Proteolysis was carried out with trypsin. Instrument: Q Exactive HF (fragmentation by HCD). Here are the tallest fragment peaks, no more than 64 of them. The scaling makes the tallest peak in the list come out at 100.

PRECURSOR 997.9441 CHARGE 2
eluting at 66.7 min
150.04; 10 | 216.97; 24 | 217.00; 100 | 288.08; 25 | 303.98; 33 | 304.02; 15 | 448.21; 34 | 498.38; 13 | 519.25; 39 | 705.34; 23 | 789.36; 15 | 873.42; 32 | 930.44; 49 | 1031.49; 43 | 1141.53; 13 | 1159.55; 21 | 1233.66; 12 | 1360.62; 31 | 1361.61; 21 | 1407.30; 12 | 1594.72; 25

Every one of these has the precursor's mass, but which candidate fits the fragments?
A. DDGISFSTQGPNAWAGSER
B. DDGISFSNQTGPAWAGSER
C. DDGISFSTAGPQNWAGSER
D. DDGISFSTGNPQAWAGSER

DDGISFSNQTGPAWAGSER, candidate B. Ion matches (b and y): 6 for A, 10 for B, 6 for C and 6 for D.

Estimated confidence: confident, 99%
Explained peaks: y9 at 930.44 | y10 at 1031.49 | y5 at 519.25 | y4 at 448.21 | y8 at 873.42 | y13 at 1360.62 | b3 at 288.08 | y15 at 1594.72 | y6 at 705.34 | y11 at 1159.55 | y11-H2O at 1141.53